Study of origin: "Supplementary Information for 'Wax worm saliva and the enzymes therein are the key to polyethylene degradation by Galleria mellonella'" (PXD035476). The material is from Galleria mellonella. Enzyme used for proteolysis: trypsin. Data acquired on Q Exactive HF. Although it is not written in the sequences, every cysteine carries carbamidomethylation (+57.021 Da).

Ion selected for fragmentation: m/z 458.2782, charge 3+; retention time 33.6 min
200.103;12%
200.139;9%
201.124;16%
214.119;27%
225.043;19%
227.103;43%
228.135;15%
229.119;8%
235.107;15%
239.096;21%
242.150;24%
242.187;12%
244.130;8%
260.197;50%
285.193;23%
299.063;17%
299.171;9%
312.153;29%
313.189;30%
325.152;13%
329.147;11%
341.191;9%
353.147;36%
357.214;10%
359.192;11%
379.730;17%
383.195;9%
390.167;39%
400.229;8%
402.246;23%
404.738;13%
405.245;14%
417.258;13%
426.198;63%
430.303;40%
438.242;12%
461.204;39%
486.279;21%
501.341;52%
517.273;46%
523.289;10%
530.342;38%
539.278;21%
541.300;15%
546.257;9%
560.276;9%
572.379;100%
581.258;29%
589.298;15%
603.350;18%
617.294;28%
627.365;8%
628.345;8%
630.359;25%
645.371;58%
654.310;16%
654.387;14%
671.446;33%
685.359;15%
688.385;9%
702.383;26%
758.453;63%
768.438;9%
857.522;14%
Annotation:
- y2 +LK, 260.197
- y4 +GI, 430.303
- y5 +A, 501.341
- y6 +A, 572.379
- y7 +V, 671.446
- b2 +LK, 242.187
- b6, 702.383
- b6-NH3, 685.359
- int. AAG, 200.103
- int. AVA, 242.150
- int. VAAG, 299.171
- int. AVAA, 313.189
- int. PEY, 390.167
- int. PEYA, 461.204
- int. PEYAV, 560.276
Candidate: LKPEYAVAAGILK
Estimated probability: 0.99
Not ruled out: nothing close
Modifications: none; Formula: C65H109N15O17; Calculated mass: 1371.8126 Da; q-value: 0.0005; Taxon: Galleria mellonella; Observed mass: 1371.813 Da
Probable second peptide in the scan: KLDPSLLNIQTK, 3+, precursor 457.27. Ions: b3 357.214, b5 541.300, y5 603.350, b6 654.387